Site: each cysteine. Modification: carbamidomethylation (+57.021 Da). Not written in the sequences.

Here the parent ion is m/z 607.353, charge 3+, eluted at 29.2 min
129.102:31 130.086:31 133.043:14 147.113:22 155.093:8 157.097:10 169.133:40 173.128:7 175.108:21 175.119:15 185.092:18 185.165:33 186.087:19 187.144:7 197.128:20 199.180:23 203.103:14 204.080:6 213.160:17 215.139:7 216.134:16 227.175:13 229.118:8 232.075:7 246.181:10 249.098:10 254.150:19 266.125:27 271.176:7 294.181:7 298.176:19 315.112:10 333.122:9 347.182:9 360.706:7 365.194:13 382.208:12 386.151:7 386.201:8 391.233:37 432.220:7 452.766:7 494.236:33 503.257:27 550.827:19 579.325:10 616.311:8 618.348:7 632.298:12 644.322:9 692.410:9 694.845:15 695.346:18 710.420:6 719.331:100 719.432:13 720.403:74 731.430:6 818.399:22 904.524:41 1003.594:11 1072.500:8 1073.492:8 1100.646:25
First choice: HQVEILPVGQISKPFK (confident, 99%)
Mods: none
Formula: C85H138N22O22
Intensity explained: 41%
From protein: Chaperone SurA (surA, B6EL50)
Order not shown by the fragments: H1-Q2, G9-K13
Labelled peaks: 147.113 y1, 294.181 y2, 391.233 y3, 904.524 y8, 452.766 y8²⁺, 1003.594 y9, 1100.646 y10, 550.827 y10²⁺, 266.125 b2, 365.194 b3, 494.236 b4, 720.403 b6, 360.706 b6²⁺, 129.102 y1-H2O, 130.086 y1-NH3, 249.098 b2-NH3, 347.182 b3-H2O, 692.410 a6, 254.150 internal PVG, 382.208 internal PVGQ, 386.201 internal GQIS
Apparently also in the isolation window: VLCATALGNTVSEAQER, charge 3, m/z 606.97; its peaks: 175.119 y1, 213.160 b2, 432.220 y3, 503.257 y4, 616.311 b6, 632.298 y5, 719.331 y6, 818.399 y7

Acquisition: This sample is of Aliivibrio salmonicida LFI1238 origin. The peptides result from digestion with trypsin. Instrument and fragmentation method: Q Exactive, HCD.